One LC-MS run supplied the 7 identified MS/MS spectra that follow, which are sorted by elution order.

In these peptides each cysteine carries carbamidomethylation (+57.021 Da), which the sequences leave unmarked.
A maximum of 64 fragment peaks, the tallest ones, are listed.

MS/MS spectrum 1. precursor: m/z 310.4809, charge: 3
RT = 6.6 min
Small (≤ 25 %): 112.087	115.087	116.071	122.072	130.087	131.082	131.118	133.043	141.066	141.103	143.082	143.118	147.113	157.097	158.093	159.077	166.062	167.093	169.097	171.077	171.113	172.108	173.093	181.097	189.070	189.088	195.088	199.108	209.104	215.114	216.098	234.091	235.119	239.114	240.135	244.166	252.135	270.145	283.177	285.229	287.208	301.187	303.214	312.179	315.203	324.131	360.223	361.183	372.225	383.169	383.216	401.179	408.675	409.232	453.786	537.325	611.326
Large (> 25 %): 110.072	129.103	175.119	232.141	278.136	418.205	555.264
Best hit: LCTHGEGR [secure]
Modifications: only the fixed ones
Precursor error: +2.5 ppm
Matched intensity: 52%
Cleavages seen: 6 of 7
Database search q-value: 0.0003
Organism: Mus musculus
Measured neutral mass: 928.421 Da
Residues whose order the peaks leave open: C2-T3
Annotated peaks: {"Imm-H": 110.072, "Imm-R-NH3": 112.087, "Imm-C(cam)": 133.043, "y1-NH3": 158.093, "internal HG-CO": 167.093, "y1": 175.119, "y3++": 181.097, "internal HG": 195.088, "y2-NH3": 215.114, "y2": 232.141, "internal TH": 239.114, "y5++": 278.136, "internal HGE": 324.131, "y3": 361.183, "y4-NH3": 401.179, "y7++": 408.675, "y4": 418.205, "y5": 555.264}

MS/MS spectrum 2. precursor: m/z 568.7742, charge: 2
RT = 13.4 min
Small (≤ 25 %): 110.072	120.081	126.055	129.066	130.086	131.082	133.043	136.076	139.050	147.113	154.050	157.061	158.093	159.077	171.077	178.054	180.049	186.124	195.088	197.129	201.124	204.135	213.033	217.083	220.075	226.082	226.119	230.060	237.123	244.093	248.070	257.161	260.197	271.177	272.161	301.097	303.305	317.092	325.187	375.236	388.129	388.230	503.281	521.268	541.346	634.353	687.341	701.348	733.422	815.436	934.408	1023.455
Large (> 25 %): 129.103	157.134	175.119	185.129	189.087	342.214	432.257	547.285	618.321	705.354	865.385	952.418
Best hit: LASCSADGTVR [secure]
Modifications: only the fixed ones
Precursor error: +4.1 ppm
Matched intensity: 63%
Cleavages seen: 9 of 10
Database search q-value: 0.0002
Organism: Mus musculus
Measured neutral mass: 1135.534 Da
Residues whose order the peaks leave open: T9-V10
Annotated peaks: {"internal AS-CO": 131.082, "Imm-C(cam)": 133.043, "a2": 157.134, "y1-NH3": 158.093, "internal AS": 159.077, "y1": 175.119, "b2": 185.129, "internal TV": 201.124, "internal SC-CO": 220.075, "internal SC-H2O": 230.060, "internal ADG": 244.093, "internal SC": 248.070, "y2-NH3": 257.161, "b3": 272.161, "y3": 375.236, "y4": 432.257, "y5": 547.285, "y6": 618.321, "y7-H2O": 687.341, "y7": 705.354, "y8": 865.385, "y9-H2O": 934.408, "y9": 952.418, "y10": 1023.455}

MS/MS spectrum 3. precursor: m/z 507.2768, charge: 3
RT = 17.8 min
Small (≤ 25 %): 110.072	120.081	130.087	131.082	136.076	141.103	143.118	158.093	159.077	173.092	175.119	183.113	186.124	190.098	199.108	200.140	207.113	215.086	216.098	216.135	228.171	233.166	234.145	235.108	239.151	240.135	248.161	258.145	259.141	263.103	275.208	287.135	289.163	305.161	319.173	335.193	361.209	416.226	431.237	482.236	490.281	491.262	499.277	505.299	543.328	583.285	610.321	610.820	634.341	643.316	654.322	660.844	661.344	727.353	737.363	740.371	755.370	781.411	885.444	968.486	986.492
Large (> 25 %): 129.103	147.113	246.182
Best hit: AKTGGAVDRLTDTSK [probable]
Modifications: none
Precursor error: +5.5 ppm
Matched intensity: 37%
Cleavages seen: 5 of 14
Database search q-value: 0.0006
Organism: Mus musculus
Measured neutral mass: 1518.809 Da
Residues whose order the peaks leave open: A1-K2, G4-D12
Annotated peaks: {"y1-H2O": 129.103, "y1-NH3": 130.087, "y1": 147.113, "b2-NH3": 183.113, "b2": 200.140, "y2-H2O": 216.135, "y2": 234.145, "y3": 335.193, "y12++": 610.321, "y12++ isotope": 610.820, "y13++": 660.844, "y13++ isotope": 661.344}

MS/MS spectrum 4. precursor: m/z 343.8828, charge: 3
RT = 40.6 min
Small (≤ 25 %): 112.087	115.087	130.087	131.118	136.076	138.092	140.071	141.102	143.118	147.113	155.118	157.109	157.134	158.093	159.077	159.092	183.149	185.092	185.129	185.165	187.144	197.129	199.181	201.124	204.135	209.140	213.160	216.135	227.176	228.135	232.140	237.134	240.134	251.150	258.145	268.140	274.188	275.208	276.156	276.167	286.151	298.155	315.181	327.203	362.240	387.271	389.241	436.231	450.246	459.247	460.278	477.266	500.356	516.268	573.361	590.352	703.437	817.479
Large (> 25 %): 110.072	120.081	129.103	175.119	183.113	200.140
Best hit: VINLIDSKK [secure]
Modifications: none
Precursor error: +3.5 ppm
Matched intensity: 30%
Cleavages seen: 7 of 8
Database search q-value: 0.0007
Organism: Mus musculus
Measured neutral mass: 1028.627 Da
Residues whose order the peaks leave open: V1-I2
Annotated peaks: {"y1-H2O": 129.103, "y1-NH3": 130.087, "y1": 147.113, "a2": 185.165, "b2": 213.160, "y2": 275.208, "b3": 327.203, "y3": 362.240, "y4": 477.266, "y5": 590.352, "y6": 703.437, "y7": 817.479}

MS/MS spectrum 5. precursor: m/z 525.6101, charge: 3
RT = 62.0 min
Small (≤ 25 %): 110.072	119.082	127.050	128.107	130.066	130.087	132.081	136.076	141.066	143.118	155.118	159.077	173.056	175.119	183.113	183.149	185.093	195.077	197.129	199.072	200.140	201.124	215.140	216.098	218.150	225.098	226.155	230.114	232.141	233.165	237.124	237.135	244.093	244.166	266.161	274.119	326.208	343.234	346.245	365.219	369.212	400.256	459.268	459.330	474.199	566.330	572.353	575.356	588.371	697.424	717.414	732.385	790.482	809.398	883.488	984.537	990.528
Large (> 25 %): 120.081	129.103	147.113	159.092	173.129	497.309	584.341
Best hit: TQQNLSWEEIAKK [probable]
Modifications: none
Precursor error: -1.0 ppm
Matched intensity: 23%
Cleavages seen: 7 of 12
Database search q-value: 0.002
Organism: Mus musculus
Measured neutral mass: 1573.808 Da
Residues whose order the peaks leave open: T1-Q2, Q3-L5, S6-W7, A11-K12
Annotated peaks: {"y1-H2O": 129.103, "y1-NH3": 130.087, "y1": 147.113, "Imm-W": 159.092, "b2": 230.114, "y3": 346.245, "y4": 459.330, "y5": 588.371, "y6": 717.414, "y8": 990.528}

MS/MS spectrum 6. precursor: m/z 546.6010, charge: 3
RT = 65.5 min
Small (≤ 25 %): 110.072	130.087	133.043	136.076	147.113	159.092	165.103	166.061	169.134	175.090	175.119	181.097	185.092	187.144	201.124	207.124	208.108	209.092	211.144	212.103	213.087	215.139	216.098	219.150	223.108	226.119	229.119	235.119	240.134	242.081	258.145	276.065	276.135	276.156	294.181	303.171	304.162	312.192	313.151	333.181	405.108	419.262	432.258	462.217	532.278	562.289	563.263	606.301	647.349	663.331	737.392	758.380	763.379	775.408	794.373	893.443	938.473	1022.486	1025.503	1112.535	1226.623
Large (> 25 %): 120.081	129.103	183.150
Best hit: MAQSVVEVMEDSKGK [probable]
Modifications: none
Precursor error: +0.7 ppm
Matched intensity: 15%
Cleavages seen: 6 of 14
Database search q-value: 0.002
Organism: Mus musculus
Measured neutral mass: 1636.781 Da
Residues whose order the peaks leave open: M1-V6, E10-D11, S12-G14
Annotated peaks: {"y1-H2O": 129.103, "y1-NH3": 130.087, "y1": 147.113, "a2": 175.090, "y4": 419.262, "y6": 663.331, "y7": 794.373, "y8": 893.443, "y9": 1022.486}

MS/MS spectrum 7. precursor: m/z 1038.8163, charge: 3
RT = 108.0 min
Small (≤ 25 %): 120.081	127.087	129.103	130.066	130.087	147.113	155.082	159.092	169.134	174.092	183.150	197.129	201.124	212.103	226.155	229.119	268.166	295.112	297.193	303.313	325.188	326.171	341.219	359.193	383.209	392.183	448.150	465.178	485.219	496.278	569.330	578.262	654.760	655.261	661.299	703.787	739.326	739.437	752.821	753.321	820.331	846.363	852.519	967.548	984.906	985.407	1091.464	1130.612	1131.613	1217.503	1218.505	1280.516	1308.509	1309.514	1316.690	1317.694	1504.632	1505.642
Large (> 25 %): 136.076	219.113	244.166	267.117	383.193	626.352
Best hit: YMPGGLCGYDRDGCPVWYDIIGPLDPK [probable]
Modifications: only the fixed ones
Precursor error: +5.9 ppm
Matched intensity: 60%
Cleavages seen: 11 of 26
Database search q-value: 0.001
Organism: Mus musculus
Measured neutral mass: 3113.427 Da
Residues whose order the peaks leave open: Y1-M2, P3-V16, P23-L24
Annotated peaks: {"y1-H2O": 129.103, "y1-NH3": 130.087, "Imm-Y": 136.076, "y1": 147.113, "Imm-W": 159.092, "internal PGG": 212.103, "y2-H2O": 226.155, "y2": 244.166, "a2": 267.117, "internal IGP": 268.166, "b2": 295.112, "internal PGGL": 325.188, "internal PLD": 326.171, "y3": 359.193, "internal GPLD": 383.193, "internal PVW": 383.209, "internal YDI": 392.183, "internal WYD": 465.178, "internal PGGLC": 485.219, "y5": 569.330, "internal WYDI": 578.262, "y6": 626.352, "internal PVWYD": 661.299, "y7": 739.437, "y8": 852.519, "y9": 967.548, "y10": 1130.612, "y11": 1316.690, "y11 isotope": 1317.694}

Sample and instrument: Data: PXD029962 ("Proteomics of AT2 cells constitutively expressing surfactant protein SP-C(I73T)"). The origin of the sample is Mus musculus. Sample conditions: strain: C57BL/6J; material: isolated lung alveolar type 2 cells; genotype: Sftpc I73T knock-in (I73T/CreERT). The peptides come from proteins digested with trypsin. For these measurements the instrument was Q Exactive HF and fragmentation was done by HCD.